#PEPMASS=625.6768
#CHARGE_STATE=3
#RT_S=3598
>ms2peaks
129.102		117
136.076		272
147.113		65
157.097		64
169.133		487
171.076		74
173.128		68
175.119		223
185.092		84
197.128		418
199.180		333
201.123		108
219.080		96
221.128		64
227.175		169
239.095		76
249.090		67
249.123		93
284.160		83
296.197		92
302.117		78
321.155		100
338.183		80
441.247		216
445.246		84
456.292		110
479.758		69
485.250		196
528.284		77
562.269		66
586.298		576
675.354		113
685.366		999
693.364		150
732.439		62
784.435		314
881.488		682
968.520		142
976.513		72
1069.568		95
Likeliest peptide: LLAM(+15.99)TFLTSPVVTFYR - 99%
Molecular formula: C89H139N19O23S; Monoisotopic mass: 1874.0012 Da; Share of listed intensity explained: 90%; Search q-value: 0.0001; Neutral mass: 1874.009 Da
Peak labels: 136.076 imm(Y), 157.097 int. SP-CO, 169.133 int. PV-CO, 173.128 int. VT-CO, 175.119 y1, 185.092 int. SP, 197.128 int. PV, 199.180 a2, 201.123 int. VT, 219.080 int. AM(+15.99), 221.128 int. TF-CO, 227.175 b2, 249.090 int. M(+15.99)T, 249.123 int. TF, 284.160 int. SPV, 296.197 int. PVV, 321.155 y2-NH3, 338.183 y2, 441.247 y7 2+, 445.246 b4, 485.250 y3, 528.284 b5-H2O, 586.298 y4, 675.354 b6-H2O, 685.366 y5, 693.364 b6, 784.435 y6, 881.488 y7, 968.520 y8, 976.513 b9-H2O, 1069.568 y9

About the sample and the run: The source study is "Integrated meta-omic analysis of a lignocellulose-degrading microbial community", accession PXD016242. A cellulose-degrading, methane-producing microbial consortium (SEM1b) enriched from a biogas reactor was grown on spruce cellulose and sampled over its life cycle at eight time points in triplicate flasks. Metaproteomics, with metatranscriptomics and metabolomics, was used to estimate absolute protein and RNA levels and protein-to-RNA ratios per population over time. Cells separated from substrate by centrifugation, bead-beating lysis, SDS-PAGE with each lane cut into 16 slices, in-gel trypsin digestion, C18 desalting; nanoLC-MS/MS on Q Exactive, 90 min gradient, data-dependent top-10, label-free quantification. Recorded for this sample: organism: SEM1b microbial consortium (Ruminiclostridium thermocellum, Coprothermobacter proteolyticus, Methanothermobacter thermautotrophicus and others); material: cells from culture; medium: spruce cellulose medium; time: 23 h. Enzyme: trypsin. Tandem mass spectra were obtained on Q Exactive by means of HCD fragmentation.